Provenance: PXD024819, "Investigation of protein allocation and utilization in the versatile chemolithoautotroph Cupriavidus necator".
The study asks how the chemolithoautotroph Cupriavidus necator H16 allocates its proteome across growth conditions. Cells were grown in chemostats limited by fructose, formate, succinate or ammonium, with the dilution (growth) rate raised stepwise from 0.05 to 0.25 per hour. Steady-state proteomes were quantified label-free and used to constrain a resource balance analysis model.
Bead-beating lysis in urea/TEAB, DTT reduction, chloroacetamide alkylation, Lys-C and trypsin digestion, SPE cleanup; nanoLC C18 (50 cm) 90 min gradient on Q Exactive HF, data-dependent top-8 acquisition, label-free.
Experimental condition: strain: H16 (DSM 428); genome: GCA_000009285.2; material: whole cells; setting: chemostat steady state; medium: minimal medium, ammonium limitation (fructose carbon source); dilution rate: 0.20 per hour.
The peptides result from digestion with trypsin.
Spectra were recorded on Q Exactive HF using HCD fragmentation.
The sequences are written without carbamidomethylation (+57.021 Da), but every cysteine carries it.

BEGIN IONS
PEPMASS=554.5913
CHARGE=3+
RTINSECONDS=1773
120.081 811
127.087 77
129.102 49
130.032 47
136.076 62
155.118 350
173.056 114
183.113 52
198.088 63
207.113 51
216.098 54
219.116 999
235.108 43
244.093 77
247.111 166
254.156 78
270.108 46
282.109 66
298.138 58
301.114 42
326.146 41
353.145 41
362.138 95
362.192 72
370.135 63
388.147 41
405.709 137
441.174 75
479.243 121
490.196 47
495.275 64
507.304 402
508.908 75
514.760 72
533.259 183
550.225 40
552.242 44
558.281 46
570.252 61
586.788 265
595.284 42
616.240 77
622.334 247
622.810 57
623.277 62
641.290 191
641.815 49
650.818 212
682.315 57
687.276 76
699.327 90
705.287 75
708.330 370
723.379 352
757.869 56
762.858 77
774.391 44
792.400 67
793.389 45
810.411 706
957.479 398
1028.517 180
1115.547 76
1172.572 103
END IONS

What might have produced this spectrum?
M[Oxidation]VDGAGSAFSTDGFRK
Reliability: 99%

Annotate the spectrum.
m/z 507.304: y4
m/z 254.156: y4²⁺
m/z 622.334: y5
m/z 723.379: y6
m/z 362.192: y6²⁺
m/z 810.411: y7
m/z 405.709: y7²⁺
m/z 957.479: y8
m/z 479.243: y8²⁺
m/z 1028.517: y9
m/z 514.760: y9²⁺
m/z 1115.547: y10
m/z 558.281: y10²⁺
m/z 1172.572: y11
m/z 586.788: y11²⁺
m/z 650.818: y13²⁺
m/z 708.330: y14²⁺
m/z 757.869: y15²⁺
m/z 247.111: b2
m/z 362.138: b3
m/z 490.196: b5
m/z 705.287: b8
m/z 129.102: y1-H2O
m/z 792.400: y7-H2O
m/z 793.389: y7-NH3
m/z 641.815: y13-H2O²⁺
m/z 699.327: y14-H2O²⁺
m/z 183.113: b2-CH4SO
m/z 298.138: b3-CH4SO
m/z 570.252: b7-CH4SO
m/z 616.240: b7-H2O
m/z 641.290: b8-CH4SO
m/z 687.276: b8-H2O
m/z 219.116: a2
m/z 533.259: parent-CH4SO³⁺
m/z 173.056: internal DG
m/z 198.088: internal AGS-H2O
m/z 207.113: internal FS-CO
m/z 216.098: internal AGS
m/z 235.108: internal FS
m/z 244.093: internal DGA
m/z 301.114: internal DGAG
m/z 120.081: Imm-F